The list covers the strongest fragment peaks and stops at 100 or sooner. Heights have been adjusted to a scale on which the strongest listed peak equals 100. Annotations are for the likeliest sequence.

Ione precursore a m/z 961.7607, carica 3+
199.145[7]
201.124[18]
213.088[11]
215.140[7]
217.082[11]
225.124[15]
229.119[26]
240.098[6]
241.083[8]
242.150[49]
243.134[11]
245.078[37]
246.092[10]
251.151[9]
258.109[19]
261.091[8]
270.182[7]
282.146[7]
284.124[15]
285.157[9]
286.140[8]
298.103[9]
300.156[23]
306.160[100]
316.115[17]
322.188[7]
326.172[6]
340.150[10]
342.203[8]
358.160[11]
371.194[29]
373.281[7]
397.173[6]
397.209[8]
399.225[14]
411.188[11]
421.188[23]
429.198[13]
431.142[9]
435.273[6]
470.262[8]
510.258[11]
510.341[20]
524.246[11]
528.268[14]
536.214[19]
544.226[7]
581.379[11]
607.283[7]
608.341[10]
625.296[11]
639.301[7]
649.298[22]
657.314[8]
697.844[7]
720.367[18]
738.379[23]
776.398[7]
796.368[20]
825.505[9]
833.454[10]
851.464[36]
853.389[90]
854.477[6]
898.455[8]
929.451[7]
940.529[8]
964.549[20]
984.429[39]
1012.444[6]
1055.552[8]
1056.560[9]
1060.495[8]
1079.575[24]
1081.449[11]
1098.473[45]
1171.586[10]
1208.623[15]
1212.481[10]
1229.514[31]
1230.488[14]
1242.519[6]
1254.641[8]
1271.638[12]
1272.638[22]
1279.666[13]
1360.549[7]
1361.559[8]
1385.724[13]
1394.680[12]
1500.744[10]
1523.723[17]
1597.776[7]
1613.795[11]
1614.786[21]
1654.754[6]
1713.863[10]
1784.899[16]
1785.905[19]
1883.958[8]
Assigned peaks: y2 (306.160), y3 (421.188), y4 (536.214), y5 (649.298), y6 (796.368), y7 (853.389), y8 (984.429), y9 (1098.473), y10 (1229.514), y11 (1360.549), b2 (217.082), b5 (524.246), b6 (625.296), b7 (738.379), b8 (851.464), b9 (964.549), b10 (1079.575), b11 (1208.623), b12 (1279.666), b13 (1394.680), b13²⁺ (697.844), b14 (1523.723), b15 (1654.754), y9-NH3 (1081.449), y10-NH3 (1212.481), b6-H2O (607.283), b7-H2O (720.367), b8-H2O (833.454), int(LD-CO) (201.124), int(TL) (215.140), int(LD) (229.119), int(DE) (245.078), int(MN) (246.092), int(IH) (251.151), int(EM) (261.091), int(DGI) (286.140), int(DEA-H2O) (298.103), int(DEA) (316.115), int(LDE-H2O) (340.150), int(ILD) (342.203), int(LDE) (358.160), int(LDEA) (429.198), int(DEAD) (431.142), y11 isotope (1361.559)
Leading candidate: TDGIHTLILDEADEMMNMGFIDDMR - 99%
PTMs: none; Calculated mass: 2882.2595 Da; Mass error: +0.3 ppm; Bonds covered: 20 of 24; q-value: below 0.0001; From protein: DEAD-box ATP-dependent RNA helicase CshA (cshA, Q99SH6); Order not fixed by the main ion series: T1-D2, G3-H5, M24-R25
Probable co-eluting peptide: IQEVEGLEVVAVNDLTDDDMLAHLLK, 3+, precursor 960.49. Ions: b2 (242.150), b3 (371.194), y3 (373.281), b4 (470.262), y4 (510.341), y5 (581.379), y7 (825.505), b8 (898.455), y8 (940.529), y9 (1055.552), y11 (1271.638), y14 (1613.795)

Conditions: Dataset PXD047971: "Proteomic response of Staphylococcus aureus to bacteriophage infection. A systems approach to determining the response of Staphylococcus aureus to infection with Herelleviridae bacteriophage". Taxon: Staphylococcus aureus. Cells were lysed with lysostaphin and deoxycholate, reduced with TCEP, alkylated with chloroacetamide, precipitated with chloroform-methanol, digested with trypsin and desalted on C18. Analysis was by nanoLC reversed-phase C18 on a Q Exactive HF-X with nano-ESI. Sample conditions: strain: SA191REV (sequence type 239); material: cells; medium: LB. Proteolysis: trypsin.